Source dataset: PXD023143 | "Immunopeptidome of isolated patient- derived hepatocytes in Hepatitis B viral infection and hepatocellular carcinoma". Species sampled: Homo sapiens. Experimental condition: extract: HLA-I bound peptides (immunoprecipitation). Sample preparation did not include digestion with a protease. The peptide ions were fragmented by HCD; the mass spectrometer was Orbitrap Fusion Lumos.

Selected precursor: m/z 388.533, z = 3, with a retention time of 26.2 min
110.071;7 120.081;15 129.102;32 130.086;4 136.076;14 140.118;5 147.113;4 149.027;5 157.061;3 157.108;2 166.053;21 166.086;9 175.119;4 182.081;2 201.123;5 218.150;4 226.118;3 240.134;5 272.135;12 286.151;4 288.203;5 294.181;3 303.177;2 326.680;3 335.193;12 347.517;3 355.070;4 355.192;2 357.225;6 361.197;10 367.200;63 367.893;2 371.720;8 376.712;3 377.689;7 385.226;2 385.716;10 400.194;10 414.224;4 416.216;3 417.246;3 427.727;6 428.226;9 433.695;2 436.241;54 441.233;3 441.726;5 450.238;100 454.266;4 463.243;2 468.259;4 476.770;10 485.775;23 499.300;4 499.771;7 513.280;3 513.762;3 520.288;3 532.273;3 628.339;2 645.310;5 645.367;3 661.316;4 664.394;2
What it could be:
1. RENIRTEVM(+15.99) (prob. 99%)
Mods: oxidation on M9; Matched intensity: 42%; Cleavages seen: 7 of 8; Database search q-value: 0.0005; Source protein: Guanidinoacetate N-methyltransferase (GAMT, Q14353); Residues: 204-212
Marked peaks:
ion	m/z
y1	166.053
y2-CH4SO	201.123
b2	286.151
b5-NH3²⁺	326.680
b5²⁺	335.193
prec-CH4SO³⁺	367.200
b6-H2O²⁺	376.712
b6²⁺	385.716
b3	400.194
b7-H2O²⁺	441.233
b7-NH3²⁺	441.726
b7²⁺	450.238
b8²⁺	499.771
b4	513.280